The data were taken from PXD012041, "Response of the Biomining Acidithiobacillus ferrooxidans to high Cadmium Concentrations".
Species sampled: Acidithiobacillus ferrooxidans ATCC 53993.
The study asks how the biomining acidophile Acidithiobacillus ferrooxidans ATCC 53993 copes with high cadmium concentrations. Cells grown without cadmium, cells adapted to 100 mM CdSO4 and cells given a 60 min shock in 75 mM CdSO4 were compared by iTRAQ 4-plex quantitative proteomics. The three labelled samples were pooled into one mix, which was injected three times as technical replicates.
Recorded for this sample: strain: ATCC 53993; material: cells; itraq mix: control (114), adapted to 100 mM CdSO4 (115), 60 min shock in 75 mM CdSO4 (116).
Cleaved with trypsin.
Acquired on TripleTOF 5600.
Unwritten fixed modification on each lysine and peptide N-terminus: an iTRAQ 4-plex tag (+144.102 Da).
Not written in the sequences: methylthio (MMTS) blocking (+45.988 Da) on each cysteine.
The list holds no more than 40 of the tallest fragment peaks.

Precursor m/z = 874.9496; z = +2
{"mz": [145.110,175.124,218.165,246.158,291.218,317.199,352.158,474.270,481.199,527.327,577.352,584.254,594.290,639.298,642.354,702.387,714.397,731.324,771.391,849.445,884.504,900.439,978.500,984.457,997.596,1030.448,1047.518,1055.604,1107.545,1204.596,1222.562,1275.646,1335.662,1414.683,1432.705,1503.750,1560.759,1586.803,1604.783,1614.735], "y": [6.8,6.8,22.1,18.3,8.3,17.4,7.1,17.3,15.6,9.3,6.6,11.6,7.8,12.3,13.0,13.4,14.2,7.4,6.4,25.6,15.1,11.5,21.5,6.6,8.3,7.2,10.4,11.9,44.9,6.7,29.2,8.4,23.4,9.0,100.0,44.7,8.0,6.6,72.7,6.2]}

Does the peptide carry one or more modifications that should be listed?
Negative.

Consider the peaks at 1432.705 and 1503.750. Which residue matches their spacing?
The spacing of 71.045 matches alanine (A), whose residue mass is 71.037.

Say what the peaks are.
y1	175.124
y4	474.270
y6	702.387
y7	849.445
y8	978.500
y9	1107.545
y10	1222.562
y11	1335.662
y12	1432.705
y13	1503.750
b1	246.158
b2	317.199
b4	527.327
b5	642.354
b6	771.391
b7	900.439
b8	1047.518
b10	1275.646
y12-H2O	1414.683
a1	218.165
cleaved tag	145.110

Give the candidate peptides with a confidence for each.
TAPLDEEFVEAVER - confident